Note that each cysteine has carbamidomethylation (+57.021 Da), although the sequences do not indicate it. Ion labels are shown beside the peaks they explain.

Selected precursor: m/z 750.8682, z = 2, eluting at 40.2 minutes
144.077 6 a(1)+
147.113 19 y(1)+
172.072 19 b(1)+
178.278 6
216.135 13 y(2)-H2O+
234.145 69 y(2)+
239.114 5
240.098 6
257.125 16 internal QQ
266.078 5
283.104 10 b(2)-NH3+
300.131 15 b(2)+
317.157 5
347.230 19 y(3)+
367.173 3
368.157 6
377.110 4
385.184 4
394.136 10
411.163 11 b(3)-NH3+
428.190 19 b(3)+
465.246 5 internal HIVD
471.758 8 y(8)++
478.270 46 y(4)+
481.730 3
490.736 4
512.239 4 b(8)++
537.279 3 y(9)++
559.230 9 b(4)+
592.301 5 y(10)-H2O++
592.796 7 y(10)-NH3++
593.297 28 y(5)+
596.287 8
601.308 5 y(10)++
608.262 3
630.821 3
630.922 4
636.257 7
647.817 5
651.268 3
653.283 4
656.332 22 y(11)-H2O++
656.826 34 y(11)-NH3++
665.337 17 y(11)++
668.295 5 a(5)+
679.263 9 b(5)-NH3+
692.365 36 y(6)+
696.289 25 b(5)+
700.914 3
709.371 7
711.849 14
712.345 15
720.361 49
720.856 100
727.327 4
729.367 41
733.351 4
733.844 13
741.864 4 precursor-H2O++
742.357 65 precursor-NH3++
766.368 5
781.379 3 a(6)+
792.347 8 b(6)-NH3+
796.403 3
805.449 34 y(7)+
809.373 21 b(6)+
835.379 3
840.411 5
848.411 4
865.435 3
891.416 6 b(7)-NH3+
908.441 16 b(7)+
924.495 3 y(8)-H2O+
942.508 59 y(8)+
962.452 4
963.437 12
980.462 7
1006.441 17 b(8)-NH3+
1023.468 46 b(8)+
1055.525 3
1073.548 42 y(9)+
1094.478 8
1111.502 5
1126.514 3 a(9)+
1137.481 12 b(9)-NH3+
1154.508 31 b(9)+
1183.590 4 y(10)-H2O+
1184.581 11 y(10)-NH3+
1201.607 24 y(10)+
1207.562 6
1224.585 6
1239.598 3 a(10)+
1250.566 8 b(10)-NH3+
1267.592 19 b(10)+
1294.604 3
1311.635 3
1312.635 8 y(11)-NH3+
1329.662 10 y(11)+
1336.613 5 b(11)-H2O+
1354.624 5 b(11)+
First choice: (carb)-QQQMHIVDMLSK
Posterior probability: 70%

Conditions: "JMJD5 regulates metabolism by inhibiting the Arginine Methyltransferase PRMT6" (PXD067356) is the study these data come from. The study covers Homo sapiens and Mus musculus. Conditions of this sample: genotype: JMJD5 wild type. The digesting enzyme was trypsin. Fragmentation by HCD; spectra measured on Orbitrap Fusion Lumos.